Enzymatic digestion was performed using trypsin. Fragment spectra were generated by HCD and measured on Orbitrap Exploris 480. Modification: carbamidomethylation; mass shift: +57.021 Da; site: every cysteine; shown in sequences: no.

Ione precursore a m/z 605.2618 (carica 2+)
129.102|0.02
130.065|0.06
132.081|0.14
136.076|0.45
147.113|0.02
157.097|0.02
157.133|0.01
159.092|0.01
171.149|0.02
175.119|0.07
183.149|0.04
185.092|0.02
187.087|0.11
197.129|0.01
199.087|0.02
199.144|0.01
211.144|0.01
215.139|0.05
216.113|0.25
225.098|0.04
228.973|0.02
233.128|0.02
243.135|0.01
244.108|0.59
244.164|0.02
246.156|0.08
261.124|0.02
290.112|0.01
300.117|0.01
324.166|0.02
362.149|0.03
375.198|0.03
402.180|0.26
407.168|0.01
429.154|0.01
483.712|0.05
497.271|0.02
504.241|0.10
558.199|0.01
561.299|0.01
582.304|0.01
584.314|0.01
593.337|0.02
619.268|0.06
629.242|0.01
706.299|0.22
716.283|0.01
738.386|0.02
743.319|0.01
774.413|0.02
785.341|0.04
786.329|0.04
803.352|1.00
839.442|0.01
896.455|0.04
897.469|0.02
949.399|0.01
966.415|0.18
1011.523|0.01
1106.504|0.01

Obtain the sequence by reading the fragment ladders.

Charge 2+ and m/z 605.2618 put the neutral mass of the precursor at 1208.509 Da.

y series read C-terminus first; origin at water plus a proton (19.018):
y1 175.119: +156.101 = R
y2 246.156: +71.037 = A
y3 375.198: +129.042 = E
y4 504.241: +129.043 = E
y5 619.268: +115.027 = D
y6 706.299: +87.031 = S
y7 803.352: +97.053 = P
y8 966.415: +163.063 = Y
What is left from the last y ion to MH+: 243.10 = a gap that fits D + Q, or E + N, or G + W (order open)

b-ion ladder, read starting at the N-terminus, from a single proton (1.007):
b2 244.108: +243.101 = a gap that fits D + Q, or E + N, or G + W (order open)
b3 407.168: +163.060 = Y

That gives <gap 243.101>YPSDEEAR; these steps do not settle the rest.

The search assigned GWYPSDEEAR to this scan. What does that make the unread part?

243.101: GW, 243.101 by calculation
The whole peptide comes to 1208.510 Da, against 1208.509 measured.

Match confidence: very high, 99%
Annotation: Y immonium (136.076); PS-CO internal (157.097); W immonium (159.092); y1+ (175.119); PS internal (185.092); a2+ (216.113); YP-CO internal (233.128); b2+ (244.108); y2+ (246.156); YP internal (261.124); PSD internal (300.117); y3+ (375.198); y7++ (402.180); b3+ (407.168); y8++ (483.712); y4+ (504.241); y5+ (619.268); PSDEEA internal (629.242); y6+ (706.299); y7-H2O+ (785.341); y7-NH3+ (786.329); y7+ (803.352); y8+ (966.415)